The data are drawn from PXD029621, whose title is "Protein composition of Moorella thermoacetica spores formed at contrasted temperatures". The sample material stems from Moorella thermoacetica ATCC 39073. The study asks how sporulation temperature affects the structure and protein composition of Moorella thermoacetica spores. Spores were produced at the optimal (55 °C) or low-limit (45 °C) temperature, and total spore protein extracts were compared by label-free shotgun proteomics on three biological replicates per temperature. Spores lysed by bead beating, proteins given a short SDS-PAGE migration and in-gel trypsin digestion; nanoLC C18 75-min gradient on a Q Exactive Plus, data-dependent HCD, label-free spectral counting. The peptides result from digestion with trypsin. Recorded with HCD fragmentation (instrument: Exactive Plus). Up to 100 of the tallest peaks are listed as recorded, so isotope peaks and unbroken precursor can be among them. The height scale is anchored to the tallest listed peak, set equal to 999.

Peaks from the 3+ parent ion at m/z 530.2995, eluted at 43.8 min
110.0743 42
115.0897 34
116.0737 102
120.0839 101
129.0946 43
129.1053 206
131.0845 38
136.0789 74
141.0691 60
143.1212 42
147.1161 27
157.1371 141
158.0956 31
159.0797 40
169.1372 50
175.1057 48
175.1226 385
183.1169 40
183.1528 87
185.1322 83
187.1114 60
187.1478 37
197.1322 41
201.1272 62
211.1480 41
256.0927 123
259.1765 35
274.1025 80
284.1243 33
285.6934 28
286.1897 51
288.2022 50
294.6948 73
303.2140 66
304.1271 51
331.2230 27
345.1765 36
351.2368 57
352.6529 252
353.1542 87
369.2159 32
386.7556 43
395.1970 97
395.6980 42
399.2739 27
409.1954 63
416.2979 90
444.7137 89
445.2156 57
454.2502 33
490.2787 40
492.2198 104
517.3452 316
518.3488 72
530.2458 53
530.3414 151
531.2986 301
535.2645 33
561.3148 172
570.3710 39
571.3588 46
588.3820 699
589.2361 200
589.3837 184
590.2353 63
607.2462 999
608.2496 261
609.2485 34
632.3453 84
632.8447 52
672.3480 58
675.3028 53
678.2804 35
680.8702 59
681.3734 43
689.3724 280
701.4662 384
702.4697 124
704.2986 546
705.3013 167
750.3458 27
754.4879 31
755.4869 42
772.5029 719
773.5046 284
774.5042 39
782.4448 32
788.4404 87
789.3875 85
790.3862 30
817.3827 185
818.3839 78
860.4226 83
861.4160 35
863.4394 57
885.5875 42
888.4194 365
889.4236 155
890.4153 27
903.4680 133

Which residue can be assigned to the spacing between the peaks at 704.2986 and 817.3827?
A gap of 113.0841 fits leucine or isoleucine (L/I), residue mass 113.0841.

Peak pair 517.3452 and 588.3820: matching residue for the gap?
The spacing of 71.0368 matches alanine (A), whose residue mass is 71.0371.

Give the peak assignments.
303.21 = y2 +KR, 416.30 = y3 +L, 517.35 = y4 +T, 259.18 = y4 2+, 588.38 = y5 +A, 294.69 = y5 2+, 701.47 = y6 +I, 351.24 = y6 2+, 772.50 = y7 +A, 386.76 = y7 2+, 885.59 = y8 +I, 492.22 = b4, 607.25 = b5 +D, 304.13 = b5 2+, 704.30 = b6 +P, 352.65 = b6 2+, 817.38 = b7 +I, 409.20 = b7 2+, 888.42 = b8 +A, 444.71 = b8 2+, 286.19 = y2-NH3, 399.27 = y3-NH3, 570.37 = y5-H2O, 571.36 = y5-NH3, 754.49 = y7-H2O, 589.24 = b5-H2O, 789.39 = a7, 860.42 = a8, 353.15 = b6 2+ isotope, 445.22 = b8 2+ isotope, 518.35 = y4 isotope, 589.38 = y5 isotope, 590.24 = b5-H2O isotope, 608.25 = b5 isotope, 609.25 = b5 2nd isotope, 702.47 = y6 isotope, 705.30 = b6 isotope, 773.50 = y7 isotope, 774.50 = y7 2nd isotope, 790.39 = a7 isotope, 818.38 = b7 isotope, 889.42 = b8 isotope

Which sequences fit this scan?
GRYDDPIAIATLKR [near certain, 99%]

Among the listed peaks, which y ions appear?
y2, y3, y4, y5, y6, y7 and y8.

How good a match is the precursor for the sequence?
The mass error is +2.1 ppm, as the calculated m/z is 530.2984.

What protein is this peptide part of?
4Fe-4S ferredoxin, iron-sulfur binding protein (Moth_1194, Q2RJ81), residues 218 to 231.

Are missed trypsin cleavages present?
Missed cleavage count: 2; located after R2 and K13.